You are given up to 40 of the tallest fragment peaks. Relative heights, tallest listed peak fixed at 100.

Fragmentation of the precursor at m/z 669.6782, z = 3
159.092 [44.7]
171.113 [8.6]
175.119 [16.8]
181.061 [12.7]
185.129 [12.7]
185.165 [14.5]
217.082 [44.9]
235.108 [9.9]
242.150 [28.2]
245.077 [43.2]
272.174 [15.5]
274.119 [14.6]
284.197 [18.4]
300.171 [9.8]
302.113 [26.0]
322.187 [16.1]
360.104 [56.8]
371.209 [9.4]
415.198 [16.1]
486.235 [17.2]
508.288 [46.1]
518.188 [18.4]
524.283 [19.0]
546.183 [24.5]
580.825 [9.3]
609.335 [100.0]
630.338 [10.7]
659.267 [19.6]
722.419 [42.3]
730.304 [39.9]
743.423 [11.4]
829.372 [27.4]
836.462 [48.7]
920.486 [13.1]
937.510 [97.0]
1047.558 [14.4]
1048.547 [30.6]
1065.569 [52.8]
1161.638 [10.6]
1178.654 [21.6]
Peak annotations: y1 (175.119); y2 (322.187); y4 (508.288); y5 (609.335); y6 (722.419); y7 (836.462); y8 (937.510); y9 (1065.569); y10 (1178.654); b2 (245.077); b3 (360.104); b4 (546.183); b5 (659.267); b6 (730.304); b7 (829.372); y8-NH3 (920.486); y9-H2O (1047.558); y9-NH3 (1048.547); y9-H2O^2+ (524.283); y10-H2O^2+ (580.825); a2 (217.082); a4 (518.188); internal AV (171.113); internal LA (185.129); internal IQ (242.150); internal WL-CO (272.174); internal DW-CO (274.119); internal LAV (284.197); internal WL (300.171); internal DW (302.113); internal WLA (371.209); internal DWL (415.198); internal DWLA (486.235); W immonium (159.092)
Rank 1: DEDWLAVIQTNLTSVFR (near certain, 99%)
Formula: C90H139N23O29; Error: +0.9 ppm; Matched intensity: 94%; Bonds covered: 14 of 16; Source protein: 3-oxoacyl-[acyl-carrier-protein] reductase (fabG, Q0K8M1); Residues: 105-121; Protein's organism: Cupriavidus necator; Order not shown by the fragments: D1-E2, S14-V15

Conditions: Species sampled: Cupriavidus necator H16. Sample conditions: strain: H16 (DSM 428); genome: GCA_000009285.2; material: whole cells; setting: chemostat steady state; medium: minimal medium, ammonium limitation (fructose carbon source); dilution rate: 0.20 per hour. Protease used: trypsin. Tandem mass spectra were obtained on Q Exactive HF by means of HCD fragmentation.